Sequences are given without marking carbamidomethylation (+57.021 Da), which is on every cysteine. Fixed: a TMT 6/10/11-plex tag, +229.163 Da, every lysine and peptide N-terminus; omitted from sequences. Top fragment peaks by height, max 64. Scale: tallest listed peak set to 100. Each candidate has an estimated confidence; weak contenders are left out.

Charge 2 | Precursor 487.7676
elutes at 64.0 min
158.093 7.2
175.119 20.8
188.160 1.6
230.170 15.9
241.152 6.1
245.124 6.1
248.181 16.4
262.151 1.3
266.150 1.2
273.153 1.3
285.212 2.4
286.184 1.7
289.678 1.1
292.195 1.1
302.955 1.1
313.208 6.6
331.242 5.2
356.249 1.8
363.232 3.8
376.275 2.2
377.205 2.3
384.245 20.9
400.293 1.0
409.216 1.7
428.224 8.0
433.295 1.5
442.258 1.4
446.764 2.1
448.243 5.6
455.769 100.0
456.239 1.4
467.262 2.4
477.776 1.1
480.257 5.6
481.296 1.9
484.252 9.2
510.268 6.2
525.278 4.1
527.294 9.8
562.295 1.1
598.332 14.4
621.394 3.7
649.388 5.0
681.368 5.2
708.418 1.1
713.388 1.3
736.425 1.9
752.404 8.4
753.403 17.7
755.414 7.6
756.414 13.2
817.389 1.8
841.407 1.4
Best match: M[+15.9949]APPASR
Confidence in the match: good, 95%
Mods: oxidation on M1
Theoretical neutral mass: 973.5218 Da
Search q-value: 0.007
Precursor neutral mass: 973.521 Da
Order taken from the database: P3-A5
Explained peaks:
- y1 +R, 175.119
- y2 +S, 262.151
- y5 +PPA, 527.294
- y6 +A, 598.332
- b1 +M[+15.9949], 377.205
- b2 +A, 448.243
- b5 +PPA, 713.388
- y1-NH3, 158.093
- y2-NH3, 245.124
- y5-NH3, 510.268
- b2-CH4SO, 384.245
- b3-CH4SO, 481.296
- b5-CH4SO, 649.388
- b6-CH4SO, 736.425
- precursor-CH4SO++, 455.769
- int(APP), 266.150
- tag ion, 230.170

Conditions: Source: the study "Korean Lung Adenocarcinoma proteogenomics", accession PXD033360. Organism of origin: Homo sapiens. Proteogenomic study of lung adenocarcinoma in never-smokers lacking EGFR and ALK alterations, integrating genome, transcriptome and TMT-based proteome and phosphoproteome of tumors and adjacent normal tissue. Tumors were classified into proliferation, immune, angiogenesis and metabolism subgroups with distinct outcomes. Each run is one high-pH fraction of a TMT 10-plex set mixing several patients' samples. The enzyme used for digestion was trypsin. Instrument used: Q Exactive. Fragmentation used: HCD.